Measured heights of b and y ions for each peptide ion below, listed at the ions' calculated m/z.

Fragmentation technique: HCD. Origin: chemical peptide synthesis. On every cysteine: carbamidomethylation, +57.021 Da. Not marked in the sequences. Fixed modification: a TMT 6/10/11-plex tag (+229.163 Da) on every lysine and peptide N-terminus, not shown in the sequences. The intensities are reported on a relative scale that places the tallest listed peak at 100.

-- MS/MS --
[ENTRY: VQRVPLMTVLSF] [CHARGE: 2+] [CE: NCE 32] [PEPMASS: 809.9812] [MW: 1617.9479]
mz, Abund, ion
166.09, 7, y1
253.12, 20, y2
329.24, 5, b1
366.20, 3, y3
457.30, 1, b2
461.81, 3, b6^2+
527.33, 9, b7^2+
577.85, 48, b8^2+
613.40, 28, b3
627.38, 100, b9^2+
683.93, 96, b10^2+
712.47, 7, b4
727.44, 59, b11^2+
907.50, 2, y8
922.60, 2, b6
1053.64, 2, b7
1154.69, 7, b8
1253.76, 10, b9
1366.84, 4, b10

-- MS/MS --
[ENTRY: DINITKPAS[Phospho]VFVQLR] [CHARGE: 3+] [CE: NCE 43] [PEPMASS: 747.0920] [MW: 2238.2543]
mz, Abund, ion
175.12, 72, y1
288.20, 11, y2
345.20, 100, b1
416.26, 11, y3
458.28, 30, b2
515.33, 10, y4
620.89, 4, b7^2+
656.41, 10, b8^2+
662.40, 13, y5
685.41, 27, b4
761.47, 14, y6
786.46, 17, b5
912.51, 2, b12^2+

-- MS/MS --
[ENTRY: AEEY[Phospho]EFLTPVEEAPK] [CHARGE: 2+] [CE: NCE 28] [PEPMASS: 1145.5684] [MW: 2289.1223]
mz, Abund, ion
376.28, 25, y1
430.25, 12, b2
473.33, 100, y2
544.37, 30, y3
559.29, 17, b3
673.41, 17, y4
802.45, 12, y5
931.36, 11, b5
998.57, 87, y7
1078.43, 13, b6
1099.62, 42, y8
1191.52, 40, b7
1292.56, 30, b8
1359.77, 10, y10
1617.73, 9, b11
1746.77, 13, b12
1817.81, 19, b13

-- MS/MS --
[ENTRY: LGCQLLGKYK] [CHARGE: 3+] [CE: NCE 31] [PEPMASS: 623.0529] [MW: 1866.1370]
mz, Abund, ion
343.25, 34, b1
376.28, 26, y1
400.28, 8, b2
448.80, 9, y3^2+
477.31, 30, y4^2+
533.85, 22, y5^2+
539.34, 26, y2
560.31, 7, b3
590.40, 10, y6^2+
654.43, 9, y7^2+
664.91, 34, b8^2+
688.36, 20, b4
734.44, 16, y8^2+
746.44, 20, b9^2+
762.95, 100, y9^2+
801.45, 23, b5
896.60, 5, y3
914.53, 19, b6
953.62, 34, y4
1066.70, 11, y5

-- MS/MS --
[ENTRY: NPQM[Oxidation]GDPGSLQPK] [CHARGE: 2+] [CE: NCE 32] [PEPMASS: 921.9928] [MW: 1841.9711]
mz, Abund, ion
344.21, 55, b1
376.28, 6, y1
441.27, 3, b2
473.33, 100, y2
478.29, 1, y7^2+
569.32, 10, b3
601.39, 11, y3
714.47, 6, y4
716.36, 4, b4
750.39, 10, y12^2+
773.38, 2, b5
801.50, 4, y5
858.52, 2, y6
888.41, 42, b6
955.58, 88, y7
1070.60, 2, y8
1127.63, 5, y9
1129.51, 1, b9
1242.60, 3, b10
1274.66, 2, y10
1370.66, 10, b11
1499.77, 6, y12